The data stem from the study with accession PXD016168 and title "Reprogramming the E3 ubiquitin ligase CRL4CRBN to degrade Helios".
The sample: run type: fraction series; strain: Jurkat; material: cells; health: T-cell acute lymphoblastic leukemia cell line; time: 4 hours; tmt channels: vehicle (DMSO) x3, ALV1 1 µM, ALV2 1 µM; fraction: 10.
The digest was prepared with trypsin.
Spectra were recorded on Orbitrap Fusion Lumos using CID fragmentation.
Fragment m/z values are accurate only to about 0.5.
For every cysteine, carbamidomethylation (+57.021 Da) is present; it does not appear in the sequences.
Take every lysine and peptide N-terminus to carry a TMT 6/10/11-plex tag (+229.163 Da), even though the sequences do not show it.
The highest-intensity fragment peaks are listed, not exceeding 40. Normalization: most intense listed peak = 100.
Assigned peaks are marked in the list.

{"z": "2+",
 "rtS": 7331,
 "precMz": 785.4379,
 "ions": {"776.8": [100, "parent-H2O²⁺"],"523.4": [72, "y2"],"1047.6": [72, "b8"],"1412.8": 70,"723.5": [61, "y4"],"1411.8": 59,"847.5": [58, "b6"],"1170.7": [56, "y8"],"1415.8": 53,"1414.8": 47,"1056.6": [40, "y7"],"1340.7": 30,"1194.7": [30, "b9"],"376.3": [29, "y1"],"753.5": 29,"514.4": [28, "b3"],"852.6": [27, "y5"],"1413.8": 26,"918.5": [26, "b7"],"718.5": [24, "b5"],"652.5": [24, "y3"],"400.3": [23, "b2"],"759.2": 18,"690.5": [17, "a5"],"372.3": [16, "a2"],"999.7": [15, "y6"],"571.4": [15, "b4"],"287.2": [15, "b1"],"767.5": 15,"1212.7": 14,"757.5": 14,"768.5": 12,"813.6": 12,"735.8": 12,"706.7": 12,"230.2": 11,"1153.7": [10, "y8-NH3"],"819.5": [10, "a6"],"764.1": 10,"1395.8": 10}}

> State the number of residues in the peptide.
10 residues.

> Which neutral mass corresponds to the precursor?
Neutral mass = 2 × (m/z − 1.00728) = 1568.861 Da.

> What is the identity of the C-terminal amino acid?
Lysine, symbol K.

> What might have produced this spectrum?
  GINGFEAEFK (prob. 99%)